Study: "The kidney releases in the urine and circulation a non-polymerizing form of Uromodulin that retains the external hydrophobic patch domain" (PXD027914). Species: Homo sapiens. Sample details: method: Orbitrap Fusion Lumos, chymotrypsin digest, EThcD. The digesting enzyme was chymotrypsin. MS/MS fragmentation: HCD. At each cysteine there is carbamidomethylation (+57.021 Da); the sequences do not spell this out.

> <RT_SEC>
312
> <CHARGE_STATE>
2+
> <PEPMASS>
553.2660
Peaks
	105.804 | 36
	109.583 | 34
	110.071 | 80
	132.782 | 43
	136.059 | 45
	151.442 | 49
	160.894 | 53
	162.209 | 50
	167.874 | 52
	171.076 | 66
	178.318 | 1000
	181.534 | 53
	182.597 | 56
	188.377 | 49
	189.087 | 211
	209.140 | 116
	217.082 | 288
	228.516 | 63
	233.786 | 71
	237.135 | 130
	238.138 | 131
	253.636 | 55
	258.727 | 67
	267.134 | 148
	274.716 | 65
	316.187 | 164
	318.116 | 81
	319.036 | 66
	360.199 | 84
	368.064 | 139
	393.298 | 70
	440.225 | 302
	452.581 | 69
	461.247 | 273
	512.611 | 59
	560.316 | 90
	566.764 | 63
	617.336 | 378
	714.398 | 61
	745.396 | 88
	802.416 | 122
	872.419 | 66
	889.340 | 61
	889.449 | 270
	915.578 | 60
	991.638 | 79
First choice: SESGQGVTARN
Confidence: firm, 99%
Alternative assignments: none found
Calculated monoisotopic mass: 1104.5160 Da
Precursor mass error: +1.3 ppm
Share of listed intensity explained: 33%
Bonds covered: 7 of 10
Measured neutral mass: 1104.517 Da
Peptide ends: one end was not made by the enzyme
Annotated peaks:
189.09	a2
217.08	b2
360.20	y3
461.25	y4
560.32	y5
617.34	y6
745.40	y7
802.42	y8
872.42	y9-NH3
889.45	y9